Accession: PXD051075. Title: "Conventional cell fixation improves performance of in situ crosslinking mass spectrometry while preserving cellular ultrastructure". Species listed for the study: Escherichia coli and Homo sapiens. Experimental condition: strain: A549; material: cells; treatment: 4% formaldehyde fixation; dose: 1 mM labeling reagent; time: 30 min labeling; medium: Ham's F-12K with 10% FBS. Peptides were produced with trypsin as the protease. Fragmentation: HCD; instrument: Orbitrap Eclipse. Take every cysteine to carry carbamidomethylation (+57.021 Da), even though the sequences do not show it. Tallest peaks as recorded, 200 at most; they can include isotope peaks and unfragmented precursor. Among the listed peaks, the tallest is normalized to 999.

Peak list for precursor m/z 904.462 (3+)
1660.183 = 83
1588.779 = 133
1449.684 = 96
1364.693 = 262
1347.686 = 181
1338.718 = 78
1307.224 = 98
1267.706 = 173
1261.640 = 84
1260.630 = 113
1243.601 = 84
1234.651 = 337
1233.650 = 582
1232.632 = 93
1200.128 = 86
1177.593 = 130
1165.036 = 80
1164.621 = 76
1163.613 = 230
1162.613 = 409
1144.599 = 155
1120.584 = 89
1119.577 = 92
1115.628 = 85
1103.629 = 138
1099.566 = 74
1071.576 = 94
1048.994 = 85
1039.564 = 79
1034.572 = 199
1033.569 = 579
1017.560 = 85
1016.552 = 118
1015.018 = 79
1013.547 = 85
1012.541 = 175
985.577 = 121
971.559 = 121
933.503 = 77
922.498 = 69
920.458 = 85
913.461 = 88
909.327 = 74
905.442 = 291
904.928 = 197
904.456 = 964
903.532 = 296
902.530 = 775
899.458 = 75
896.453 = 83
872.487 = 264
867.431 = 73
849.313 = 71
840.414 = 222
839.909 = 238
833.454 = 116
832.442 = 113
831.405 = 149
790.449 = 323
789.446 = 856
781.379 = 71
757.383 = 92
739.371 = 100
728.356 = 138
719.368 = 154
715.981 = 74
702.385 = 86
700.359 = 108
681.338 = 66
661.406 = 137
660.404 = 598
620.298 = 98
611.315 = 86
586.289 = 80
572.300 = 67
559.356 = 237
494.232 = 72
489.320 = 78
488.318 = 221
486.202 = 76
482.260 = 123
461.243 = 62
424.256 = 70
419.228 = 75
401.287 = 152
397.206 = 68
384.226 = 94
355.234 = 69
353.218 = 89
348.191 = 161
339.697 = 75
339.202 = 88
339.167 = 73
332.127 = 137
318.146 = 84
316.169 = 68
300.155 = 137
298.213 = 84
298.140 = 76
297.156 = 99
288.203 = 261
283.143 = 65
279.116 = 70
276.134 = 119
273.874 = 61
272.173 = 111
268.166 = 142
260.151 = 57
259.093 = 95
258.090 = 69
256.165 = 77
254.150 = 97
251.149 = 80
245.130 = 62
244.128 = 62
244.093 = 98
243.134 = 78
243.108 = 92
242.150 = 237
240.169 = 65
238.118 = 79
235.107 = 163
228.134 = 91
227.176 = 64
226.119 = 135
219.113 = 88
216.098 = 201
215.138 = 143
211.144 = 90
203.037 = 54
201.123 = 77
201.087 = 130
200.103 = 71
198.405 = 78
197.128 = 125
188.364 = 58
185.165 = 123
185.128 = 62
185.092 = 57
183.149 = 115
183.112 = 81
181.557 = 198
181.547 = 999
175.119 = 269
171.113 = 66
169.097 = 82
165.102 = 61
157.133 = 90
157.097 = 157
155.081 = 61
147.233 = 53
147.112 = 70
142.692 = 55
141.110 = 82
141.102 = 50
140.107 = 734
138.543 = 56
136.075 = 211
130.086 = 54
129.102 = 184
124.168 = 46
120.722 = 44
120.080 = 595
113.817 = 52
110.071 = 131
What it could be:
* VGAGDSQLKGVSTFMAEMLETASILR - firm
Bond coverage: 17 of 25
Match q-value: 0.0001
Protein match: DNA mismatch repair protein Msh2 (MSH2, P43246)
Protein's organism: Homo sapiens
Neutral mass: 2710.364 Da
Order not shown by the fragments: V1-G2, G4-L8, K9-V11, T13-F14
Fragment ions:
| m/z | ion |
|---|---|
| 175.119 | y1 |
| 288.203 | y2 |
| 401.287 | y3 |
| 488.318 | y4 |
| 559.356 | y5 |
| 660.404 | y6 |
| 789.446 | y7 |
| 902.530 | y8 |
| 1033.569 | y9 |
| 1162.613 | y10 |
| 1233.650 | y11 |
| 1364.693 | y12 |
| 157.097 | b2 |
| 228.134 | b3 |
| 728.356 | b8 |
| 1012.541 | b11 |
| 1099.566 | b12 |
| 1347.686 | b14 |
| 839.909 | b17++ |
| 1016.552 | y9-NH3 |
| 1144.599 | y10-H2O |
| 896.453 | b10-NH3 |
| 1260.630 | b25-NH3++ |
| 129.102 | a2 |
| 700.359 | a8 |
| 1071.576 | a12 |
| 904.456 | p+++ |
| 183.112 | int. SI-H2O |
| 201.087 | int. AE |
| 201.123 | int. SI |
| 215.138 | int. LE-CO |
| 216.098 | int. SQ |
| 226.119 | int. GVS-H2O |
| 227.176 | int. IL |
| 242.150 | int. QL |
| 243.134 | int. LE |
| 244.093 | int. AGD |
| 244.128 | int. GVS |
| 245.130 | int. ML |
| 279.116 | int. FM |
| 332.127 | int. MAE |
| 120.080 | imm. F |
| 489.320 | y4 isotope |
| 661.406 | y6 isotope |
| 790.449 | y7 isotope |
| 840.414 | b17++ isotope |
| 903.532 | y8 isotope |
| 1013.547 | b11 isotope |
| 1017.560 | y9-NH3 isotope |
| 1034.572 | y9 isotope |
| 1163.613 | y10 isotope |
| 1164.621 | y10 2nd isotope |
| 1234.651 | y11 isotope |